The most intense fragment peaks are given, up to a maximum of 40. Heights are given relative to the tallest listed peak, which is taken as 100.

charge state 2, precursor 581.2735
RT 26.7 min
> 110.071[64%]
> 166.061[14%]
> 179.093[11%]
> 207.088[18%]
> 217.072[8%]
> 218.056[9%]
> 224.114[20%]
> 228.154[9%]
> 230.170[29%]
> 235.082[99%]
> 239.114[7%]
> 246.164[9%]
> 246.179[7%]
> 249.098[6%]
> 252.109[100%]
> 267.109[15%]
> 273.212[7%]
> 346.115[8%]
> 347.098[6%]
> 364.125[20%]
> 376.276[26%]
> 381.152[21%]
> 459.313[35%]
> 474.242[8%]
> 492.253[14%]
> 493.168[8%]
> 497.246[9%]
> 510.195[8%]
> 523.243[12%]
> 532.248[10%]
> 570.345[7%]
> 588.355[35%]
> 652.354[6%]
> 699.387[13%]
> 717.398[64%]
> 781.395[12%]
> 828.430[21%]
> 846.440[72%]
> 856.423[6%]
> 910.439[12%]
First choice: NHEEEM[+15.9949]K[+229.1629] (almost certain)
Calculated monoisotopic mass: 1160.5335 Da; Precursor error: -0.9 ppm; Matched intensity: 76%; Cleavages seen: 4 of 6; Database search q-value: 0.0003; Precursor neutral mass: 1160.532 Da
Ions assigned:
| m/z | ion |
|---|---|
| 110.071 | Imm-H |
| 224.114 | a2 |
| 230.170 | intact tag |
| 235.082 | b2-NH3 |
| 239.114 | internal HE-CO |
| 249.098 | internal HE-H2O |
| 252.109 | b2 |
| 267.109 | internal HE |
| 364.125 | b3-NH3 |
| 376.276 | y1 |
| 381.152 | b3 |
| 459.313 | y2-CH4SO |
| 493.168 | b4-NH3 |
| 510.195 | b4 |
| 588.355 | y3-CH4SO |
| 652.354 | y3 |
| 717.398 | y4-CH4SO |
| 781.395 | y4 |
| 846.440 | y5-CH4SO |
| 910.439 | y5 |

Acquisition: In terms of species, the sample is from Homo sapiens. Experimental condition: strain: HEK293; material: cell lysate; treatment: anti-myc co-immunoprecipitation (PMP22 bait); extract: anti-myc immunoprecipitate; method: TMT 6-plex, MudPIT LC-MS/MS. The digestion used trypsin. The experiment used HCD for fragmentation.